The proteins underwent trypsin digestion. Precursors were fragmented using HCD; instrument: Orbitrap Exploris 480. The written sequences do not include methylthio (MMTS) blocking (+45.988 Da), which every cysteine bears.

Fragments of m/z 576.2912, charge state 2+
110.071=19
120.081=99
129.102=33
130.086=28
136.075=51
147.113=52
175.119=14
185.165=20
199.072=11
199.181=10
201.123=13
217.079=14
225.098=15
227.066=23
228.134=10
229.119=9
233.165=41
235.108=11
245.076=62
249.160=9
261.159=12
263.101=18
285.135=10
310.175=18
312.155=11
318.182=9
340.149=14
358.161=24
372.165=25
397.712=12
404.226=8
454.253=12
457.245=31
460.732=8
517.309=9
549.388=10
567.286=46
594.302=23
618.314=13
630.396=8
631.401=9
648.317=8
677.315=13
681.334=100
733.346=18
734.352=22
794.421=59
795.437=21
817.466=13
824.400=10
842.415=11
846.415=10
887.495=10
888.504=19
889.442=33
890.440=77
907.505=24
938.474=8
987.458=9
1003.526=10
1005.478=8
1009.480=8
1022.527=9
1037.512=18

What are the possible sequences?
- EDLLSHFYK (high)

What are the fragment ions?
147.113	y1
310.175	y2
457.245	y3
594.302	y4
681.334	y5
794.421	y6
397.712	y6²⁺
907.505	y7
454.253	y7²⁺
1022.527	y8
245.076	b2
358.161	b3
842.415	b7
1005.478	b8
129.102	y1-H2O
130.086	y1-NH3
227.066	b2-H2O
340.149	b3-H2O
677.315	b6-H2O
824.400	b7-H2O
987.458	b8-H2O
217.079	a2
567.286	parent-H2O²⁺
201.123	int(LS)
225.098	int(SH)
229.119	int(DL)
285.135	int(HF)
372.165	int(SHF)
110.071	Imm-H
120.081	Imm-F
136.075	Imm-Y

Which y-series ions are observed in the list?
y1, y2, y3, y4, y5, y6, y7 and y8.

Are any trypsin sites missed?
It has none.